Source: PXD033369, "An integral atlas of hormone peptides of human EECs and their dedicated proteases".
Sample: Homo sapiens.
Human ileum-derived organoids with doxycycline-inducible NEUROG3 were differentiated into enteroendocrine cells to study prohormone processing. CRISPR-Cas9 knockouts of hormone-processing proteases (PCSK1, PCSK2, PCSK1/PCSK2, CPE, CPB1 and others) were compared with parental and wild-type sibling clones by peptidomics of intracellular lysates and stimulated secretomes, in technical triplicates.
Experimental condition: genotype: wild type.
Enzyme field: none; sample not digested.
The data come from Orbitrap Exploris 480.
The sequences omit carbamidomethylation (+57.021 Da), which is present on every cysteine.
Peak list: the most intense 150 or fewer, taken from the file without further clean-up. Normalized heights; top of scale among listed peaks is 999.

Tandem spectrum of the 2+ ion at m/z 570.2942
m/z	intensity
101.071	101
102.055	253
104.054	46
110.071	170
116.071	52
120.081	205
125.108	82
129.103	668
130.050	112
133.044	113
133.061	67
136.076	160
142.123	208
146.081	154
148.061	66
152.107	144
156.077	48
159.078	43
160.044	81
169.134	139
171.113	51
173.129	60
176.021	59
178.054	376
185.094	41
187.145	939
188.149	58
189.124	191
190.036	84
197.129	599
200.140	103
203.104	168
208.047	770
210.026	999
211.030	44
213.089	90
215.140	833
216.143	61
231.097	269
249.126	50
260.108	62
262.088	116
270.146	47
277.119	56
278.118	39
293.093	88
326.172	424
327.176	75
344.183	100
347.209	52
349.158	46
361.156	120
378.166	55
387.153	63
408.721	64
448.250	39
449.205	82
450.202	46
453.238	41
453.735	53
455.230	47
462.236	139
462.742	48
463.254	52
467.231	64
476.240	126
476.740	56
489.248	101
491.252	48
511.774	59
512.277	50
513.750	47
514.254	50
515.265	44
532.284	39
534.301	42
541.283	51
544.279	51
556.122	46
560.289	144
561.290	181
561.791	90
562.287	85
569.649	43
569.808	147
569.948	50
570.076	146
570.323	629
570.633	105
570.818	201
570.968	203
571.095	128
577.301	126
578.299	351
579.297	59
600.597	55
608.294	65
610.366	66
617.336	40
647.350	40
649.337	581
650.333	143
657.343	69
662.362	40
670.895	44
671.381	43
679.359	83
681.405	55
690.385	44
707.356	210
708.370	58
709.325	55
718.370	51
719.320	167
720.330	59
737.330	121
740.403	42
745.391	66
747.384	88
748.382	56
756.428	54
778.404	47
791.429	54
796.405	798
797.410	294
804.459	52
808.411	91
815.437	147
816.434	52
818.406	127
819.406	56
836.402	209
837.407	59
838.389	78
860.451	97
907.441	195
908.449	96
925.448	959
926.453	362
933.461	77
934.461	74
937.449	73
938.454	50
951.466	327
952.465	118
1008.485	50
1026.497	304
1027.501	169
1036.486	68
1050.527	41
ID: LTEFAKTCVA [very strong]
PTMs: only the fixed ones
Monoisotopic mass: 1138.5692 Da
Backbone bonds with an ion: 9 of 9
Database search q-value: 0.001
Source protein: Albumin (ALB, P02769)
Residues: 70-79
Species: Bos taurus
Neutral mass: 1138.574 Da
Annotated peaks: imm E 102.06, imm F 120.08, imm C(cam) 133.04, y2-H2O 171.11, a2 187.15, a2 isotope 188.15, y2 189.12, b2-H2O 197.13, internal-AK 200.14, internal-TE-CO 203.10, internal-TE-H2O 213.09, b2 215.14, b2 isotope 216.14, internal-TE 231.10, internal-EF-CO 249.13, internal-CV 260.11, internal-TC 262.09, internal-EF 277.12, b3-H2O 326.17, b3-H2O isotope 327.18, b3 344.18, internal-FAK 347.21, y3 349.16, internal-TCV 361.16, internal-TEF 378.17, internal-TEFA 449.21, y4 450.20, a4 463.25, b8-H2O²⁺ 467.23, b8²⁺ 476.24, b8²⁺ isotope 476.74, internal-KTCV 489.25, b4 491.25, y9²⁺ 513.75, y9²⁺ isotope 514.25, b5-H2O 544.28, y5-H2O 560.29, precursor-H2O²⁺ 561.29, precursor-H2O²⁺ isotope 561.79, y5 578.30, y5 isotope 579.30, y6 649.34, b6 690.39, b7 791.43, y7 796.41, y7 isotope 797.41, y8-H2O 907.44, y8-H2O isotope 908.45, y8 925.45, y8 isotope 926.45, b8-H2O 933.46, b8-H2O isotope 934.46, b8 951.47, b8 isotope 952.47, y9-H2O 1008.49, y9 1026.50, y9 isotope 1027.50, b9 1050.53